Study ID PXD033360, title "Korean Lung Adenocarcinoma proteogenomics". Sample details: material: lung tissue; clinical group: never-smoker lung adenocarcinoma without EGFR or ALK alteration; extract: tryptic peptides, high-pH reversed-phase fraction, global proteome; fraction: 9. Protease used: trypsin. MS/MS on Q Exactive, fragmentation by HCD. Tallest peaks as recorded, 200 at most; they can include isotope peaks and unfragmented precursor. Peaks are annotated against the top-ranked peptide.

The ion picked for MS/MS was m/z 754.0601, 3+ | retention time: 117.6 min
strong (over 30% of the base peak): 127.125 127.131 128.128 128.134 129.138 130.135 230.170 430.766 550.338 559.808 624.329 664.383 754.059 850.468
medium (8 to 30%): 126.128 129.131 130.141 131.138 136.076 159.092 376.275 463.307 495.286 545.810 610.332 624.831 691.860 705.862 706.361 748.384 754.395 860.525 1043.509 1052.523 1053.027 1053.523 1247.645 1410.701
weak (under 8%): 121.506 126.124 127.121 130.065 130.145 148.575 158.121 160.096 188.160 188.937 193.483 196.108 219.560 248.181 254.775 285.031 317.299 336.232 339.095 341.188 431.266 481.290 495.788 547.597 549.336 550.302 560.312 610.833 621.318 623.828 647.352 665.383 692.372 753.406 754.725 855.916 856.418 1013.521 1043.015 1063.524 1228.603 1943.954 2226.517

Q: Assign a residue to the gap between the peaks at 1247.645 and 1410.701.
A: The gap equals 163.056 and corresponds to tyrosine (Y), which has a residue mass of 163.063.

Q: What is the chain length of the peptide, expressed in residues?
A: A total of 13 residues.

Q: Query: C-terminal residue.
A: Lysine, written K.

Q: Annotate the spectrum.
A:
376.275 y1 +K[+229.1629]
463.307 y2 +S
550.338 y3 +S
664.383 y4 +N
850.468 y5 +W
1013.521 y6 +Y
860.525 b4
430.766 b4^2
495.286 b5^2 +E
559.808 b6^2 +E
1247.645 b7 +E
624.329 b7^2
1410.701 b8 +Y
705.862 b8^2
855.916 b10^2 +WN
647.352 y4-NH3
336.232 b2-NH3^2
748.384 parent-NH3^3
754.059 parent^3
136.076 Y immonium
159.092 W immonium
230.170 cleaved tag
126.124 tag reporter
126.128 tag reporter
127.121 tag reporter
127.125 tag reporter
127.131 tag reporter
128.128 tag reporter
128.134 tag reporter
129.131 tag reporter
129.138 tag reporter
130.135 tag reporter
130.141 tag reporter
130.145 tag reporter
131.138 tag reporter
160.096 W immonium+i
431.266 b4^2+i
495.788 b5^2+i
560.312 b6^2+i
624.831 b7^2+i
665.383 y4+i
706.361 b8^2+i
754.395 parent^3+i
754.725 parent^3+2i
856.418 b10^2+i

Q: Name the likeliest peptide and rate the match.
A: [+229.1629]-TK[+229.1629]GDEEEYWNSSK[+229.1629]
Match confidence: confident, 99%
Alternative assignments: none in contention

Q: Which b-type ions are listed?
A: b4, b5, b6, b7, b8 and b10.

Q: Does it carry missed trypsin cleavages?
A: 1: after K2.

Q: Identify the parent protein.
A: Spermatogenesis-defective protein 39 homolog (VIPAS39, Q9H9C1), residues 4 to 16.